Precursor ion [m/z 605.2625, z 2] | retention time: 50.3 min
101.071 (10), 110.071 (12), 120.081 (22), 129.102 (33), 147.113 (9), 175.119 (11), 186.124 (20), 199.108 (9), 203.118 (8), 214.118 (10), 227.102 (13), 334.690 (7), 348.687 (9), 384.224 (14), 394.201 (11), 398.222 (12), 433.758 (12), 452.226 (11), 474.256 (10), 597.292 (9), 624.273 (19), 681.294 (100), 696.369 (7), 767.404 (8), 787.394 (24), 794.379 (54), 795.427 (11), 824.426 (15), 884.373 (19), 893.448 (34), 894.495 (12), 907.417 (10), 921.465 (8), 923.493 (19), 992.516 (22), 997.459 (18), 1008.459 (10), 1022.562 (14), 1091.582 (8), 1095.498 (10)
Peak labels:
ion	m/z
y(1)	147.113
y(1)-H2O	129.102
immonium H	110.071
immonium F	120.081
Proposed peptide: AMHTWFEC[Carbamidomethyl]K
Probability: 60%
Probable co-eluting peptide: GAPEAGNKVVVIGGDNYR/3 at m/z 605.98, with y(1) 175.119, y(3) 452.226, y(5) 624.273, y(6) 681.294, y(7) 794.379, b(9) 824.426, y(8) 893.448, b(10) 923.493, y(9) 992.516, b(11) 1022.562, y(10) 1091.582

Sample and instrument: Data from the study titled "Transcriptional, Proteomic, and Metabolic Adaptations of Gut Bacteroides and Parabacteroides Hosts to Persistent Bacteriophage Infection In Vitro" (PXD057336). Proteolysis was carried out with trypsin. MS instrument: Orbitrap Exploris 480 | fragmentation: HCD.